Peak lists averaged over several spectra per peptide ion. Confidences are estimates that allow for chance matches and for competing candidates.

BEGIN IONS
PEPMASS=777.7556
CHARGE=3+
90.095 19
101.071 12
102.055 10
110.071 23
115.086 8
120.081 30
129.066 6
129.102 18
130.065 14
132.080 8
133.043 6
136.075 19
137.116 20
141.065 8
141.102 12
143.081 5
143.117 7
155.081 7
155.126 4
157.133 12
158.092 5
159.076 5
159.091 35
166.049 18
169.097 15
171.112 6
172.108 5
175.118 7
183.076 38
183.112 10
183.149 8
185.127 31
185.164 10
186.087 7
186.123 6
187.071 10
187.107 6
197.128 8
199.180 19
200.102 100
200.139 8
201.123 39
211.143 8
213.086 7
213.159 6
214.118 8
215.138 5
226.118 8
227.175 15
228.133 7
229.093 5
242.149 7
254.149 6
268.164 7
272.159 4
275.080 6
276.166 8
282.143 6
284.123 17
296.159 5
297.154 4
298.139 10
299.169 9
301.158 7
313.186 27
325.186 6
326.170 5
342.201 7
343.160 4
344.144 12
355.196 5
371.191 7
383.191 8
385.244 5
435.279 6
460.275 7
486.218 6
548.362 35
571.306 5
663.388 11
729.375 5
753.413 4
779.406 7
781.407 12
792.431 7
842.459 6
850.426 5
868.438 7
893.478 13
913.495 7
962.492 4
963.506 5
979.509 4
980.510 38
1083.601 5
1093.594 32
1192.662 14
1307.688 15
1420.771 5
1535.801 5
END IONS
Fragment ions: 185.127: y1, 299.169: y2, 435.279: y3, 548.362: y4, 663.388: y5, 792.431: y6, 893.478: y7, 980.510: y8, 1093.594: y9, 1192.662: y10, 1307.688: y11, 1420.771: y12, 1535.801: y13, 200.102: b2, 313.186: b3, 282.143: y2-NH3, 962.492: y8-H2O, 183.076: b2-NH3, 296.159: b3-NH3, 172.108: a2, 344.144: int DLD, 371.191: int ADLA, 101.071: imm(Q), 102.055: imm(E)
Putative peptide: AQLLADLADLDVLSTEDLK(+8)NR(+10)
Probability correct: 99%
Also possible: none found
PTMs: a heavy SILAC label on K19 and a heavy SILAC label on R21 | Cleavages seen: 15 of 20 | Protein match: Acetyl-coenzyme A carboxylase carboxyl transferase subunit alpha (accA, P0ABD5) | Organism: Escherichia coli | Stretches of unproven order: A1-Q2, L4-A8

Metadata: Species sampled: Escherichia coli. Fragmentation used: HCD.